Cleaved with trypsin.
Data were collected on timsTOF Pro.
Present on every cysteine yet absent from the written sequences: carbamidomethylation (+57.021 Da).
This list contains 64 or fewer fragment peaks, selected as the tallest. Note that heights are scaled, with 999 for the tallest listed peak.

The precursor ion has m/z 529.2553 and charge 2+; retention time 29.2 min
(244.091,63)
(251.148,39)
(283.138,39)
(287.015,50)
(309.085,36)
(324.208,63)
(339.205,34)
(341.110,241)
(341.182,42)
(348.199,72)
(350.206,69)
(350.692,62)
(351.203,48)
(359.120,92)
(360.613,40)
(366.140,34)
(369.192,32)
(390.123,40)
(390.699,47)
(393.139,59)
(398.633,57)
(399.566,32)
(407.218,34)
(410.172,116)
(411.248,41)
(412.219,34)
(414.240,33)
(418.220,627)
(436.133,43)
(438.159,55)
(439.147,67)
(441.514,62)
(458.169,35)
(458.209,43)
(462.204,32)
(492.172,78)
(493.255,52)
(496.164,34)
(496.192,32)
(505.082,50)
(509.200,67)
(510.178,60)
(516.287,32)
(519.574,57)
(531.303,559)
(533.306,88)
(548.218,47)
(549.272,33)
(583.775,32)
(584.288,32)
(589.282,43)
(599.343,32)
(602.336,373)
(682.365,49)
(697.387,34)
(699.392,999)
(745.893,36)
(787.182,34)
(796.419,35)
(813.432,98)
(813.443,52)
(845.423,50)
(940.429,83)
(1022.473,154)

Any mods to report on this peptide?
No reportable modification.

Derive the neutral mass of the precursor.
The value is 1056.496 Da, the product of (m/z − 1.00728) and 2.

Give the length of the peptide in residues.
Length: 9 residues.

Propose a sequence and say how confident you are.
EDNPALGWR
Reliability: 99%

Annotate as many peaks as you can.
418.22 y3 +GWR, 531.30 y4 +L, 602.34 y5 +A, 699.39 y6 +P, 350.21 y6(2+), 813.43 y7 +N, 407.22 y7(2+), 359.12 b3 +EDN, 682.37 y6-17, 796.42 y7-17, 341.11 b3-18, 438.16 b4-18, 439.15 b4-17, 509.20 b5-18, 510.18 b5-17, 283.14 internal NPA, 339.21 internal PALG